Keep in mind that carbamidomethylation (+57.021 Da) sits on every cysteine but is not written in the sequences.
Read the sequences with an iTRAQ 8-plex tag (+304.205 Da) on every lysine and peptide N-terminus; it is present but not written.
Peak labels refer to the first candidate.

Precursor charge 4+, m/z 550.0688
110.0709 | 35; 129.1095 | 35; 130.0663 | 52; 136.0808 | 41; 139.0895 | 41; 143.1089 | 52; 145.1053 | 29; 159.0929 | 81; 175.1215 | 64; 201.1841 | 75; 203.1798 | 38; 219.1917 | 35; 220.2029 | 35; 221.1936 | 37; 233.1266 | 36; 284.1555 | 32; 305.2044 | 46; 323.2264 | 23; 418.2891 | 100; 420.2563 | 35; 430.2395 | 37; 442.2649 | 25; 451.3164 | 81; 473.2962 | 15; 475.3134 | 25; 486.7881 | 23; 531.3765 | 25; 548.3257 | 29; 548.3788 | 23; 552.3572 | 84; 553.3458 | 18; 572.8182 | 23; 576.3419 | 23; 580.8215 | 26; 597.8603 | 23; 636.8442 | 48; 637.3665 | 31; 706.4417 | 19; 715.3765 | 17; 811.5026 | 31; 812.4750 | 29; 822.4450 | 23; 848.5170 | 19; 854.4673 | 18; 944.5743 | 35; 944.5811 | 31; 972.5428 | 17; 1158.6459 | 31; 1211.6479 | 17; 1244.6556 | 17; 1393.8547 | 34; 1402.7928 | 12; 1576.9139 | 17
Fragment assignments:
451.3164	y1 +K
552.3572	y2 +T
812.4750	y4 +PY
576.3419	b2 +DR
430.2395	b4++ +PW
972.5428	b5 +I
486.7881	b5++
1158.6459	b6 +W
636.8442	b7++ +N
159.0929	W immonium
Sequence: DRPWIWNIPYTK
Assignment confidence: fairly confident, 90%
Other candidates: none
Modified residues: only the fixed ones; Molecular formula: C91[13C]14H157N25[15N]2O24; Bonds covered: 8 of 11; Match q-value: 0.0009; Source protein: Tyrosyl-DNA phosphodiesterase 1 (TDP1, A0ABI7XGN6); Protein positions: 585-596; Precursor neutral mass: 2196.246 Da

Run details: Taxon: Felis catus. Cats were orally infected with Toxoplasma gondii PRU cysts or given PBS, and six organs were harvested on day 7 post-infection. iTRAQ 8-plex proteomics compared infected and control cats in each organ. Protease for the digest: trypsin. Run on TripleTOF 5600.